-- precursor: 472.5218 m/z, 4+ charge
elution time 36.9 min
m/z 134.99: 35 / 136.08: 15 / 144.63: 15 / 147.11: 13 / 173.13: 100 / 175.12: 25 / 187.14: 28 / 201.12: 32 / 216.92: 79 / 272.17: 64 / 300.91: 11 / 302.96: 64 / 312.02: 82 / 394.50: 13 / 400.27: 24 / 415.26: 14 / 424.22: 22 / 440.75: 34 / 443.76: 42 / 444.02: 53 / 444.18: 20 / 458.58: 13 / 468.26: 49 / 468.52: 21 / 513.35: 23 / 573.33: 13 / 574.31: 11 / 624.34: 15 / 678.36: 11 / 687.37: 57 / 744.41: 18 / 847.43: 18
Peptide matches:
1) DDRGPPQRPKLNLKPR: probable
Mods: none
Calculated mass: 1886.0599 Da
Bond coverage: 7 of 15
Assigned peaks: 175.12 y1 +R; 272.17 y2 +P; 400.27 y3 +K; 513.35 y4 +L; 443.76 y15^4; 444.18 b4; 574.31 b10^2; 744.41 b13^2 +LNL; 468.26 precursor-NH3^4; 444.02 y15^4+i; 468.52 precursor-NH3^4+i

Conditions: Taxonomy: Homo sapiens. Proteins were digested with trypsin. These are HCD spectra acquired on Q Exactive HF.